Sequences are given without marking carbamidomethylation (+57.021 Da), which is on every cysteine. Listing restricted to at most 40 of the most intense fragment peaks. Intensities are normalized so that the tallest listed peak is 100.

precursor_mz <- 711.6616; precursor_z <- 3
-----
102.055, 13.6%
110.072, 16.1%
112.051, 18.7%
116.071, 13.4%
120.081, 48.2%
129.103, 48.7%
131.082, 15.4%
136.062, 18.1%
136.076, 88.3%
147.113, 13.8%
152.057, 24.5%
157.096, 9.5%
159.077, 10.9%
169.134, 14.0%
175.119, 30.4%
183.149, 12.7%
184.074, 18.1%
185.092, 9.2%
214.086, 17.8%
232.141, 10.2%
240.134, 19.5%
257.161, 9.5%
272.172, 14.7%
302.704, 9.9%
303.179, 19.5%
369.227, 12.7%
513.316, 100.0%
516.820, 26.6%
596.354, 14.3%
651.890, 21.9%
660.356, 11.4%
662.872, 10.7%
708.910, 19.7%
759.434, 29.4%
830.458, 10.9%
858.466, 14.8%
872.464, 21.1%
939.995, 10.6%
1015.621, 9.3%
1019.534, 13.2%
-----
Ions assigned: y1 175.119, y2 232.141, y3 303.179, y5 513.316, y5^2 257.161, y6 660.356, y6-CH4SO 596.354, b2-H2O 240.134, a1 102.055, F immonium 120.081
Peptide call: EKLESNGGSGSLS[Phospho]FM[Oxidation]PIAGR (40%); else EKLESNGGSGS[Phospho]LSFM[Oxidation]PIAGR (20%); else EKLES[Phospho]NGGSGSLSFM[Oxidation]PIAGR (15%); else EKLESNGGS[Phospho]GSLSFM[Oxidation]PIAGR (10%)
The site of the modification is ambiguous.
Protein: Spindle poison sensitivity protein Scp3 (NCU05007, Q7RWD0); Location: 439-458; Species: Neurospora crassa

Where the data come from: Taxonomy: Neurospora crassa. Sample details: strain: FGSC 2489; genotype: wild type; medium: Vogel's salts, pre-grown on 2% sucrose; treatment: D-xylose; dose: 2 mM; time: 2 minute; extract: IMAC phosphopeptide enrichment. Digested with trypsin. Which instrument? Q Exactive.